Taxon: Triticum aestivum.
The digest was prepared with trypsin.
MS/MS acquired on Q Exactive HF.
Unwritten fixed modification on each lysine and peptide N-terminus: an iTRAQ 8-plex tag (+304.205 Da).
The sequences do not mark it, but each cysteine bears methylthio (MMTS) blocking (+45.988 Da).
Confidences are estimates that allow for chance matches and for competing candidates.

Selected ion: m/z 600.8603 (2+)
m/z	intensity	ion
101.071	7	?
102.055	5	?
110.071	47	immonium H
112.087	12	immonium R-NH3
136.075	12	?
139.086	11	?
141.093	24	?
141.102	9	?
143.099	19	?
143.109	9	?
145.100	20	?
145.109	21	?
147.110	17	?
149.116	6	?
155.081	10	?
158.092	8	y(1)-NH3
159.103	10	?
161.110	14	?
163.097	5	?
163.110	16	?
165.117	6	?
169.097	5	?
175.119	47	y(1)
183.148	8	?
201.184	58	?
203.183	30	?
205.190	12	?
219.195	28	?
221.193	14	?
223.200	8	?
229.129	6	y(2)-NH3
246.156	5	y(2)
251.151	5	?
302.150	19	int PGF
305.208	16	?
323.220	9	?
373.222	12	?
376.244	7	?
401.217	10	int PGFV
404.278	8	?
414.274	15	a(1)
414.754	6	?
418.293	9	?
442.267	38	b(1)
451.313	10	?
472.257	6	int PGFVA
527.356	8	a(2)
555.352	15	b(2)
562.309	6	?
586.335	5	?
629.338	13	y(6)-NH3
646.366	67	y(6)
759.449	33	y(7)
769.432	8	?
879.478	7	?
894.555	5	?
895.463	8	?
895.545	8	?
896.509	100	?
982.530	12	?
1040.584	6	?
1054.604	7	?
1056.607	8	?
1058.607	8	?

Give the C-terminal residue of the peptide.
Arginine, i.e. R.

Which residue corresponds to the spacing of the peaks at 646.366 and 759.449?
The peaks are 113.083 apart, matching leucine or isoleucine (L/I) with residue mass 113.084.

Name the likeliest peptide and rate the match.
  HLPGFVAR (prob. 0.85)